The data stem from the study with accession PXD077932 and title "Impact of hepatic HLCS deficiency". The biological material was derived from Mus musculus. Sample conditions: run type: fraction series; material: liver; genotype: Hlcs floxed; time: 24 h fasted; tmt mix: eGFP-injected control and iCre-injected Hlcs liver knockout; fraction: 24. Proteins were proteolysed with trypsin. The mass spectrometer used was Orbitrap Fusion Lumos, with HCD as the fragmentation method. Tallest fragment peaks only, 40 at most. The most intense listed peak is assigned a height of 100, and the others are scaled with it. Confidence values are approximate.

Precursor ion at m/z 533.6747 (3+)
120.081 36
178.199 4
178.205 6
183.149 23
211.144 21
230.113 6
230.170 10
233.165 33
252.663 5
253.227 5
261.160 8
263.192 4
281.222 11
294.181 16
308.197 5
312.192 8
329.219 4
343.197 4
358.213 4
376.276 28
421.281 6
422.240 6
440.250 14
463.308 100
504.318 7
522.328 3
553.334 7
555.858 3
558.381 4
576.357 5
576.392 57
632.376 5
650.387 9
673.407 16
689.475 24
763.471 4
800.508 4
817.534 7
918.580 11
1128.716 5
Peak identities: 376.276 -> y1, 463.308 -> y2, 576.392 -> y3, 689.475 -> y4, 817.534 -> y5, 918.580 -> y6, 1128.716 -> y8, 261.160 -> b2, 358.213 -> b3, 558.381 -> y3-H2O, 800.508 -> y5-NH3, 555.858 -> y8-H2O²⁺, 233.165 -> a2, 183.149 -> internal-LP-CO, 211.144 -> internal-LP, 230.113 -> internal-TQ, 294.181 -> internal-PLT-H2O, 308.197 -> internal-PLP, 312.192 -> internal-PLT, 343.197 -> internal-LTQ, 421.281 -> internal-LPLP, 440.250 -> internal-PLTQ, 522.328 -> internal-PLPLT, 553.334 -> internal-PLTQL, 650.387 -> internal-PLPLTQ, 120.081 -> imm F, 230.170 -> whole tag
Best hit: FLPLPLTQLLSK(tmt)
Confidence in the match: confident
Alternative assignments: none
Modifications: a TMT 6/10/11-plex tag on K12
Theoretical neutral mass: 1598.0010 Da
Error: +0.8 ppm
Share of listed intensity explained: 85%
Backbone bonds with an ion: 9 of 11
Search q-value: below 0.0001
Source protein: All-trans-retinol 13,14-reductase (Retsat, Q64FW2)
Residues: 212-223
Protein's organism: Mus musculus
Neutral mass: 1598.002 Da